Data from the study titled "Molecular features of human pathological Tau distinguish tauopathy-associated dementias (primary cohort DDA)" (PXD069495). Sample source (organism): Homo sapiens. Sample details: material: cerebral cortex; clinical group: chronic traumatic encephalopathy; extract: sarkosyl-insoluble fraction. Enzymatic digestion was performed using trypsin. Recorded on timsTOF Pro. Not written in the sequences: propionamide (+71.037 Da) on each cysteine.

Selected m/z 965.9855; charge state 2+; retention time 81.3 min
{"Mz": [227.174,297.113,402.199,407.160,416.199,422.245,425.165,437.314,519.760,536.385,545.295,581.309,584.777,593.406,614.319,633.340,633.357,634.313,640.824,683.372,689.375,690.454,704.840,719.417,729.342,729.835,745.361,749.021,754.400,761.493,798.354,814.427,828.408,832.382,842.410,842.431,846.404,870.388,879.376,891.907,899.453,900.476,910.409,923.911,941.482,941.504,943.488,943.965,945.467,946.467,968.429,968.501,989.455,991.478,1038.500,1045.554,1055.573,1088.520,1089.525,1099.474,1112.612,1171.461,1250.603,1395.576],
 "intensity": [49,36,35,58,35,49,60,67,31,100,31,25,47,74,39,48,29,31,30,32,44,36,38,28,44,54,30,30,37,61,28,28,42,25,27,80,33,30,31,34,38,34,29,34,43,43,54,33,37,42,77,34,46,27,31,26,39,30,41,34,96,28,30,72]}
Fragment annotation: {"y_2 +YD": 297.113, "y_3 +Q": 425.165, "y_13": 1395.576, "b_2 +LI": 227.174, "b_4 +LP": 437.314, "b_5 +V": 536.385, "b_6 +G": 593.406, "b_7 +P": 690.454, "b_8 +A": 761.493, "y_3-H2O": 407.160}
Suggested sequence: LILPVGPAGGNQM(ox)LEQYD
Estimated confidence: fairly high
PTMs: oxidation on M13; Chemical formula: C85H135N21O28S; Matched intensity: 23%; Backbone bonds with an ion: 8 of 17; Protein match: Protein-L-isoaspartate(D-aspartate) O-methyltransferase (PCMT1, P22061); Taxon: Homo sapiens; Neutral mass: 1929.956 Da; Peptide ends: one end was not made by the enzyme; Stretches of unproven order: L3-P4, G9-E15, Y17-D18